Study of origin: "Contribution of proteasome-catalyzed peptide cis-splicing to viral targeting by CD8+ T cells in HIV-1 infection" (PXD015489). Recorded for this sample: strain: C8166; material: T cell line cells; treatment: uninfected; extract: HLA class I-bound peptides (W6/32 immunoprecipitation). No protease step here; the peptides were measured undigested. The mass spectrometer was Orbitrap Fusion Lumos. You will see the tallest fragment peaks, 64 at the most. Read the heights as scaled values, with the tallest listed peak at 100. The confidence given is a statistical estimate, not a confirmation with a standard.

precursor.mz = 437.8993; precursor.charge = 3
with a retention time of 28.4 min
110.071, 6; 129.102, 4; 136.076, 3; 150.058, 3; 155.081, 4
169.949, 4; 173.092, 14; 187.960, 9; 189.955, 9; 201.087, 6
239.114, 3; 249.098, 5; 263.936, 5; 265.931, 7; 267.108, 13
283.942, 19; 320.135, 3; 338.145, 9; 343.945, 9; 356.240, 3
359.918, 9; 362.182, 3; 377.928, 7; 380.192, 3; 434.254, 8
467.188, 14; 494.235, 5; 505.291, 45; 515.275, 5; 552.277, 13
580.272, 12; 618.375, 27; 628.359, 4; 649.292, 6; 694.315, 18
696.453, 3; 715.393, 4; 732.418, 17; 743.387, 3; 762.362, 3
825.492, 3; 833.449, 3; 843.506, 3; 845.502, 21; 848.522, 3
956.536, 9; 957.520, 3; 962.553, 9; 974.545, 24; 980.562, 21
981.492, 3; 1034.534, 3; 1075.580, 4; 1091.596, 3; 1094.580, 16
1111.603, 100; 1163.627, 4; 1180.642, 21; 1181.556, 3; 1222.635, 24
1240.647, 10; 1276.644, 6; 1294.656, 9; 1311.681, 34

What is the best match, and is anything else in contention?
AEHELNLARKM
Probability correct: 99%

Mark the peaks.
imm(H) (110.071), y1 (150.058), a2 (173.092), b2 (201.087), int. EH-28 (239.114), int. EH-18 (249.098), int. EH (267.108), b3-18 (320.135), b3 (338.145), int. ARK (356.240), int. HEL-18 (362.182), int. HEL (380.192), y3 (434.254), b4 (467.188), int. HELN (494.235), y4 (505.291), a5 (552.277), b5 (580.272), y5 (618.375), b6 (694.315), y6-17 (715.393), y6 (732.418), y7 (845.502), y8-18 (956.536), y8-17 (957.520), y8 (974.545), b9 (1034.534), y9-17 (1094.580), y9 (1111.603), y10-18 (1222.635), y10 (1240.647), parent (1311.681)